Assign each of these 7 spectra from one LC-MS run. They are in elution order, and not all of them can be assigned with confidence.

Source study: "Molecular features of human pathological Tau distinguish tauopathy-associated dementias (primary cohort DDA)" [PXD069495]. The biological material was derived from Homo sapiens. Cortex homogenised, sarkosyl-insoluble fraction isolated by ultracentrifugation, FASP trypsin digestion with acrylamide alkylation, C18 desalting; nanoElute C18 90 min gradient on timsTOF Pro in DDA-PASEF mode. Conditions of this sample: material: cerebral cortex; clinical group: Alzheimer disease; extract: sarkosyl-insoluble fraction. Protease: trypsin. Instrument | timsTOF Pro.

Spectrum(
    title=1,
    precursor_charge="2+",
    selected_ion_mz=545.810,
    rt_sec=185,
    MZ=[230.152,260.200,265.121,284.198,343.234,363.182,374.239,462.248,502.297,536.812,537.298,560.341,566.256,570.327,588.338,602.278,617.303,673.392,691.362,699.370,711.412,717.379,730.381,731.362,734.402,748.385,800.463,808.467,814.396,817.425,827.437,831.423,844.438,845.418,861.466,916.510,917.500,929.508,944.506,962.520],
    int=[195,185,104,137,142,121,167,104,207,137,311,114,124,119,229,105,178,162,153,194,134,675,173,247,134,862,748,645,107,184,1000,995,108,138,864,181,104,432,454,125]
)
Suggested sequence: SK(me)IGSTENLK
Estimated probability: 90%
Alternative assignments: n/a
Cleavages seen: 8 of 9
Peak annotations:
| m/z | ion |
|---|---|
| 230.15 | b2 |
| 260.20 | y2 |
| 343.23 | b3 |
| 374.24 | y3 |
| 502.30 | y9^2 |
| 536.81 | prec-18^2 |
| 537.30 | prec-17^2 |
| 560.34 | a6 |
| 570.33 | b6-18 |
| 588.34 | b6 |
| 691.36 | y6 |
| 699.37 | b7-18 |
| 717.38 | b7 |
| 730.38 | y7-18 |
| 731.36 | y7-17 |
| 748.39 | y7 |
| 814.40 | b8-17 |
| 831.42 | b8 |
| 844.44 | y8-17 |
| 861.47 | y8 |
| 916.51 | a9 |
| 944.51 | b9 |

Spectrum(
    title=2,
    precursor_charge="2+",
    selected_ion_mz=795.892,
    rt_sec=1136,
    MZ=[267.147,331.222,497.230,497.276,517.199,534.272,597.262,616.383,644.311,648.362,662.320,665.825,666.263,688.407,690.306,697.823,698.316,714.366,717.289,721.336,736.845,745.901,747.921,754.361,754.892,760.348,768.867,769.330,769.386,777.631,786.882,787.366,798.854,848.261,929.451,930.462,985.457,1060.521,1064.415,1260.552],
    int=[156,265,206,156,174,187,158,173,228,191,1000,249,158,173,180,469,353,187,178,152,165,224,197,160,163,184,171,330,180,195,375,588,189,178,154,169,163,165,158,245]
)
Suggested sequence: PVPGQTPHDESDRR
Estimated probability: 60%
Alternative assignments: anything else, 40%
Peak annotations:
| m/z | ion |
|---|---|
| 331.22 | y2 |
| 497.23 | y8-18^2 |
| 644.31 | y5-18 |
| 662.32 | y5 |
| 697.82 | y12^2 |
| 786.88 | prec-18^2 |
| 787.37 | prec-17^2 |
| 929.45 | b9 |
| 930.46 | b9 iso1 |
| 1260.55 | b12 |

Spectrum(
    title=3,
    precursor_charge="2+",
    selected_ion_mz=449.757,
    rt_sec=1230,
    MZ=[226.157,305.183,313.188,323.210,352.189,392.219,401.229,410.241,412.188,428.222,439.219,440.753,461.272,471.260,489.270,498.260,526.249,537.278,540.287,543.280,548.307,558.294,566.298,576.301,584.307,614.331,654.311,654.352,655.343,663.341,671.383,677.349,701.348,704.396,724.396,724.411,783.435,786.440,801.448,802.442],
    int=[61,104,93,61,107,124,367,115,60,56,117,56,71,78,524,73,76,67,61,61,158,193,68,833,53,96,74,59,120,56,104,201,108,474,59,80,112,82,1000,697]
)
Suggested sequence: PPKSPSSAK
Estimated probability: 99%
Alternative assignments: n/a
Cleavages seen: 6 of 8
Termini: one end was not made by the enzyme
Peak annotations:
| m/z | ion |
|---|---|
| 226.16 | internal PK |
| 305.18 | y3 |
| 313.19 | internal PKS |
| 323.21 | b3 |
| 392.22 | y4 |
| 401.23 | y8^2 |
| 410.24 | b4 |
| 440.75 | prec-18^2 |
| 471.26 | y5-18 |
| 489.27 | y5 |
| 558.29 | y6-18 |
| 576.30 | y6 |
| 584.31 | internal PKSPSS |
| 704.40 | y7 |
| 783.44 | y8-18 |
| 801.45 | y8 |

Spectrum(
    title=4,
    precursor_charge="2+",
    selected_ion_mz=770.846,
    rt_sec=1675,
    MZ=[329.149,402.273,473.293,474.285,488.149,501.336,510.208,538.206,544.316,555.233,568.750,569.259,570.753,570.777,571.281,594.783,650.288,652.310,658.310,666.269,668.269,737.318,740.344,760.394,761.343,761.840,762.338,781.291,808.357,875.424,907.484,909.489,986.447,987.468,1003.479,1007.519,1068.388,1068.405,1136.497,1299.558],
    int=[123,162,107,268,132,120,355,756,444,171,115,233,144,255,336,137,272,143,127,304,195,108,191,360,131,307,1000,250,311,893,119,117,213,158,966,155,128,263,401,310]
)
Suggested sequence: QDDC(pam)TGSC(pam)SVALAK isolated at M+1
Estimated probability: 60%
Alternative assignments: anything else, 40%
Peak annotations:
| m/z | ion |
|---|---|
| 402.27 | y4 |
| 501.34 | y5 |
| 761.34 | prec-18^2 |
| 761.84 | prec-17^2 |
| 762.34 | prec-17^2 iso1 |
| 1007.52 | y10 |

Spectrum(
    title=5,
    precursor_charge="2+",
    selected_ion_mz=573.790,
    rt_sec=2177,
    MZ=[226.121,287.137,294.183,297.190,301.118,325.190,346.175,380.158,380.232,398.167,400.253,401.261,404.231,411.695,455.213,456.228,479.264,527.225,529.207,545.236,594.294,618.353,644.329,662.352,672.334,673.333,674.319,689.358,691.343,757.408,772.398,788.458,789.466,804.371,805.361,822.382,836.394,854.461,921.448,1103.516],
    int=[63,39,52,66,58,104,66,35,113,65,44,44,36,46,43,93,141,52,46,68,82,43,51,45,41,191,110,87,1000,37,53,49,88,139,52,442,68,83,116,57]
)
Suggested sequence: AT(-h2o)AVMPDGQFK
Estimated probability: 85%
Alternative assignments: anything else, 15%
Cleavages seen: 6 of 10
Peak annotations:
| m/z | ion |
|---|---|
| 226.12 | b3 |
| 294.18 | y2 |
| 297.19 | a4 |
| 301.12 | internal DGQ |
| 325.19 | b4 |
| 346.18 | y6^2 |
| 398.17 | internal PDGQ |
| 404.23 | y3-18 |
| 411.70 | y7^2 |
| 456.23 | b5 |
| 479.26 | y4 |
| 545.24 | internal PDGQF |
| 594.29 | y5 |
| 673.33 | y6-18 |
| 674.32 | y6-17 |
| 691.34 | y6 |
| 804.37 | y7-18 |
| 805.36 | y7-17 |
| 822.38 | y7 |
| 921.45 | y8 |

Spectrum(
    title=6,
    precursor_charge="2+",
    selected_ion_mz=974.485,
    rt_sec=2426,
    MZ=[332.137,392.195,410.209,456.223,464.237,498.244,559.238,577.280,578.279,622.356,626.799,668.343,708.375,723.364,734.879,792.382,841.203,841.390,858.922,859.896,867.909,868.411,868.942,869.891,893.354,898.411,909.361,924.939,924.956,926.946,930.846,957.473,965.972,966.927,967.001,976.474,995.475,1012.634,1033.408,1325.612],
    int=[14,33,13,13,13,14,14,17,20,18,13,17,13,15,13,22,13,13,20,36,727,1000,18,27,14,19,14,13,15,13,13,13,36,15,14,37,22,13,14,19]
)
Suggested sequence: no peptide assigned

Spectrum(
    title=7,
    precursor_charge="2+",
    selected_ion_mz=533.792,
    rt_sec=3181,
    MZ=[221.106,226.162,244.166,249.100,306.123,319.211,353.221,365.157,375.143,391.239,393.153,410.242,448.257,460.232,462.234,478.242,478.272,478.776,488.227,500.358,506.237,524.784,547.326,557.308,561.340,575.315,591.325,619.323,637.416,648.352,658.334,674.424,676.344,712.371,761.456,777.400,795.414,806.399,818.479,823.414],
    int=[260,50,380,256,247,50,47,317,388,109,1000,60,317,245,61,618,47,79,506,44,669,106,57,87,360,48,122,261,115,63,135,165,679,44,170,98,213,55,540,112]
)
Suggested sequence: not identified